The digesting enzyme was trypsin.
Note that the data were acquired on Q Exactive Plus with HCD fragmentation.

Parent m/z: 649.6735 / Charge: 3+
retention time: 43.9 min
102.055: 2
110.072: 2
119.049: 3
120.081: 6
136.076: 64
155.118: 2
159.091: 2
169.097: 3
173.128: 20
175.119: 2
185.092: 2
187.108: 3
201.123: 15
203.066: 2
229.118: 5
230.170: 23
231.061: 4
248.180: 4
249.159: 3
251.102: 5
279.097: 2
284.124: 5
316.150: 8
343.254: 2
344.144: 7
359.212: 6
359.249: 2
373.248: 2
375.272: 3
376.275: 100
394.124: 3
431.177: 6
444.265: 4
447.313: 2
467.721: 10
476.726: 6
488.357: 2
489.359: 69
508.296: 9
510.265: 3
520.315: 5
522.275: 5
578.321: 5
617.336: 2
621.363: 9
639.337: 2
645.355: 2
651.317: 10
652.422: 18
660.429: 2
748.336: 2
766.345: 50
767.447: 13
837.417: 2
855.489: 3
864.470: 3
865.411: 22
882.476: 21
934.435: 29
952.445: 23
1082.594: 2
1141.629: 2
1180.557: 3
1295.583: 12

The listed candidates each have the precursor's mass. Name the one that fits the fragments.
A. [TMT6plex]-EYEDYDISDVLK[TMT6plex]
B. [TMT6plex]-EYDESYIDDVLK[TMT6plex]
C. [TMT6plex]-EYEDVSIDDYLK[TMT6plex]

[TMT6plex]-EYEDVSIDDYLK[TMT6plex], listed as C. b and y ions matched: 6 for A, 5 for B and 14 for C.

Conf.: 99%
Fragment matches: Imm-E = 102.055; Imm-Y = 136.076; internal VS-H2O = 169.097; internal SI-CO = 173.128; internal VS = 187.108; internal SI = 201.123; internal DD-CO = 203.066; internal ID = 229.118; intact tag = 230.170; internal DD = 231.061; internal DY-CO = 251.102; internal DY = 279.097; internal SID = 316.150; internal EDV = 344.144; b1 = 359.212; y1-NH3 = 359.249; y1 = 376.275; internal DDY = 394.124; internal EDVS = 431.177; y2 = 489.359; b2 = 522.275; b3 = 651.317; y3 = 652.422; b4-H2O = 748.336; b4 = 766.345; y4 = 767.447; a5 = 837.417; y5-H2O = 864.470; b5 = 865.411; y5 = 882.476; b6-H2O = 934.435; b6 = 952.445; y7 = 1082.594; b8 = 1180.557; b9 = 1295.583